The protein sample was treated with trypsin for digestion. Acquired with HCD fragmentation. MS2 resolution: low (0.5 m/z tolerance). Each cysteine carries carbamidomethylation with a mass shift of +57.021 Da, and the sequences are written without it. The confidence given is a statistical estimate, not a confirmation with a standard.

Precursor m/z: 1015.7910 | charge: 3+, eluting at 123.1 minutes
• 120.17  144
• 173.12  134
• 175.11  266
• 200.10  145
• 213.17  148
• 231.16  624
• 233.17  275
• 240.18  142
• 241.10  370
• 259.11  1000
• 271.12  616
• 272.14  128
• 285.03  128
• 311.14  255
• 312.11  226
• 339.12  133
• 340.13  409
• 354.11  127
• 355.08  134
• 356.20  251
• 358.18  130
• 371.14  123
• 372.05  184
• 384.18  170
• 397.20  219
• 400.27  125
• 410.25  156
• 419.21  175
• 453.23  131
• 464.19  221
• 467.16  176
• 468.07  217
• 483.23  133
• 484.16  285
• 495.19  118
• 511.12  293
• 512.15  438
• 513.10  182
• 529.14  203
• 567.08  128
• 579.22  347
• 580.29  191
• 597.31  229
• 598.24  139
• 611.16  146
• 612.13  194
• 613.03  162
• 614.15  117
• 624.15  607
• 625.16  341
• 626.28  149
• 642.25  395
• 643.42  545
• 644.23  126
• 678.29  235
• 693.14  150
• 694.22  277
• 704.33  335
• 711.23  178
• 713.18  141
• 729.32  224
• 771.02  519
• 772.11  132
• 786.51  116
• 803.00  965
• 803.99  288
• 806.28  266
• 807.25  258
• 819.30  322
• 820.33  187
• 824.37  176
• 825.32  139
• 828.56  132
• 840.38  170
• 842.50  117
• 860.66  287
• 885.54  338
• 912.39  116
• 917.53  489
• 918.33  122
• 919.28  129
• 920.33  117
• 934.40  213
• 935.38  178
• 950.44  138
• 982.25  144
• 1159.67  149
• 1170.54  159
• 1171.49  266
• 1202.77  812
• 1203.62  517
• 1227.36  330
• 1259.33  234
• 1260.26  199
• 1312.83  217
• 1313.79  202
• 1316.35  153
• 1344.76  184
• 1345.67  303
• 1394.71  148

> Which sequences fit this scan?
{"EEVGNISILQENDFGDFGM(+15.99)DDREIMR": "almost certain"}

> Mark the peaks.
120.17 [imm F], 175.11 [y1+], 231.16 [a2+], 241.10 [b2-H2O+], 259.11 [b2+], 340.13 [b3-H2O+], 358.18 [b3+], 397.20 [b4-H2O+], 410.25 [y6++], 419.21 [y3+], 511.12 [b5-H2O+], 512.15 [b5-NH3+], 513.10 [b5-NH3+ iso1], 529.14 [b5+], 612.13 [y15+++], 642.25 [b6+], 643.42 [y10++], 704.33 [y5+], 711.23 [b7-H2O+], 729.32 [b7+], 803.00 [y13++], 819.30 [y6+], 820.33 [y6+ iso1], 824.37 [b8-H2O+], 842.50 [b8+], 860.66 [y14++], 917.53 [y15++], 934.40 [y7+], 1171.49 [b21++], 1202.77 [y20++], 1259.33 [y21++], 1316.35 [y22++], 1344.76 [y23++]

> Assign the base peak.
m/z 259.11 is identified as b2+, representing the first 2 residues (EE), charge 1+.

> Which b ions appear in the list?
b2, b3, b5, b6, b7, b8 and b21.